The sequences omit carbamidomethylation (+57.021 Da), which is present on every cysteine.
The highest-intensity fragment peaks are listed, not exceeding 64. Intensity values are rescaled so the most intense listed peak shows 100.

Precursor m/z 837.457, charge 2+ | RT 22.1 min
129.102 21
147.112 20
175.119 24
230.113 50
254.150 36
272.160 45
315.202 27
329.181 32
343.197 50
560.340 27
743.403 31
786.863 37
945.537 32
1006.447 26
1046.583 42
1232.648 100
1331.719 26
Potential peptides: {"LSAAVGETGQTVTQLAK": 0.90}
Elemental formula: C71H124N20O26
Explained intensity: 81%
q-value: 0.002
Measured neutral mass: 1672.899 Da
Peak identities: y1-H2O (129.102) | y1 (147.112) | internal QT (230.113) | b3-H2O (254.150) | b3 (272.160) | a4 (315.202) | internal QTV (329.181) | b4 (343.197) | y5 (560.340) | y9 (945.537) | y10 (1046.583) | y12 (1232.648) | y13 (1331.719)

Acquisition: Recorded for this sample: material: biological traces on historical clothing; extract: SDS-PAGE single band, trypsin digest. Digestion was done with trypsin. Recorded on Orbitrap Astral.